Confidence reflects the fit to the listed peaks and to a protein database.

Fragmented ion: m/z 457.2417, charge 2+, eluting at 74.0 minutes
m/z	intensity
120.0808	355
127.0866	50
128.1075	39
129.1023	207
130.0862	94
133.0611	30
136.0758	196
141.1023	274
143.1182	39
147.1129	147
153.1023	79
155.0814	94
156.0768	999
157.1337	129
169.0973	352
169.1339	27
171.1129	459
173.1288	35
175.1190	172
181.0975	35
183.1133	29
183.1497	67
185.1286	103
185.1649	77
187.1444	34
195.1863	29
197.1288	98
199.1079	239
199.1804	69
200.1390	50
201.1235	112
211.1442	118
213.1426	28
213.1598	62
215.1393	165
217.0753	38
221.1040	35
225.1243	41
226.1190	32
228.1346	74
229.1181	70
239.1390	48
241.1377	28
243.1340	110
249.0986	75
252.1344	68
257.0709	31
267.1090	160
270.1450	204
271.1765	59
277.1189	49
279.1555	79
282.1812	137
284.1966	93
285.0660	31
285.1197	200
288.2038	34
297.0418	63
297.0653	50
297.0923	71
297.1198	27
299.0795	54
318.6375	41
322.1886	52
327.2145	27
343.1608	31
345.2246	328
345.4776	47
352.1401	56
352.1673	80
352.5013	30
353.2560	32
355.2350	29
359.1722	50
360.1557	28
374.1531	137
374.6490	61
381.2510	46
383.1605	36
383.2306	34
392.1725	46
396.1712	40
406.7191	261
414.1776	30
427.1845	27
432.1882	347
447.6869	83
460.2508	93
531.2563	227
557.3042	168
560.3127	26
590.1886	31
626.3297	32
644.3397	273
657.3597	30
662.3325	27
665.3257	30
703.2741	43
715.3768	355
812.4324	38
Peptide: TPALVFEH
Assignment confidence: high, 99%
Mods: none
Theoretical neutral mass: 912.4705 Da
Precursor error: -1.8 ppm
Explained intensity: 55%
Cleavages seen: 7 of 7
Peptide ends: one end was not made by the enzyme
Stretches of unproven order: none
Identified fragments: 120.0808 -> imm F, 141.1023 -> internal PA-CO, 156.0768 -> y_1, 157.1337 -> internal AL-CO, 169.0973 -> internal PA, 171.1129 -> a_2, 181.0975 -> b_2-H2O, 185.1286 -> internal AL, 185.1649 -> internal LV-CO, 199.1079 -> b_2, 213.1598 -> internal LV, 252.1344 -> b_3-H2O, 267.1090 -> y_2-H2O, 270.1450 -> b_3, 277.1189 -> internal FE, 282.1812 -> internal PAL, 284.1966 -> internal ALV, 285.1197 -> y_2, 355.2350 -> a_4, 381.2510 -> internal PALV, 383.2306 -> b_4, 406.7191 -> y_7 2+, 414.1776 -> y_3-H2O, 432.1882 -> y_3, 531.2563 -> y_4, 626.3297 -> y_5-H2O, 644.3397 -> y_5, 657.3597 -> internal PALVFE, 715.3768 -> y_6, 812.4324 -> y_7

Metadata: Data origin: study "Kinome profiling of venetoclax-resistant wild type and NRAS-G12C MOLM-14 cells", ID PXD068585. Organism: Homo sapiens. Experimental condition: strain: MOLM-14; material: cells; genotype: NRAS G12C; extract: multiplexed kinase inhibitor bead enrichment. Proteins were cut into peptides with trypsin. Spectra were acquired by HCD fragmentation; the instrument was Q Exactive HF.